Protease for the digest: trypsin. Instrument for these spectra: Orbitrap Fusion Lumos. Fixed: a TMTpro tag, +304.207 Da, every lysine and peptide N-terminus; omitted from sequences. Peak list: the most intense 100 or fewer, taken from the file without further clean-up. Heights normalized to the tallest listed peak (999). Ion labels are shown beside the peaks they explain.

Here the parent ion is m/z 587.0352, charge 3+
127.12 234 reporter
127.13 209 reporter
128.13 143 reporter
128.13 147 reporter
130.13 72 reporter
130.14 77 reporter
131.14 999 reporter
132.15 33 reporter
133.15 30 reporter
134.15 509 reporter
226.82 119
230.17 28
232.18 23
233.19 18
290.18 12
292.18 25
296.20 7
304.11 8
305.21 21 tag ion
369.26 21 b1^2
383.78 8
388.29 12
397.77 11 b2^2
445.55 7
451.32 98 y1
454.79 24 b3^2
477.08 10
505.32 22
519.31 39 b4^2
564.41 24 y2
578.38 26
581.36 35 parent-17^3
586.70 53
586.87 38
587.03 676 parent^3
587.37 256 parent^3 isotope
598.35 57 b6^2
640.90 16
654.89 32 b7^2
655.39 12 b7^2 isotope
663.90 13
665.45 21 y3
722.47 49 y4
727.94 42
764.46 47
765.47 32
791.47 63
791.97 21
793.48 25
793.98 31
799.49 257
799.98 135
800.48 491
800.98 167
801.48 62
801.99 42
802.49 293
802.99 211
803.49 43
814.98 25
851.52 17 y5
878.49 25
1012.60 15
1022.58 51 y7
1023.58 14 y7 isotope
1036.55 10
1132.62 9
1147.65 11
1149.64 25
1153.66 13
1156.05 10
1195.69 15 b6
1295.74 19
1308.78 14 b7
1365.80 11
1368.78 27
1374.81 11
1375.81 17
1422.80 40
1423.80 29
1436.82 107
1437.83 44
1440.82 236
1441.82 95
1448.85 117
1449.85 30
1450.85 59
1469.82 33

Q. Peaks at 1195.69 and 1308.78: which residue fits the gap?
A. The gap comes to 113.09. The residue that fits is leucine or isoleucine (L/I), residue mass 113.08.

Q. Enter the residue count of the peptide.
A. 8 amino acid residues.

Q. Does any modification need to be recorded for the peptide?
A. Nope.

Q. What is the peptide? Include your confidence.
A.
- KGNEGTIK: high

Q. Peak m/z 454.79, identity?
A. The signal at m/z 454.79 is annotated b3^2: the first 3 residues (KGN), charge 2+.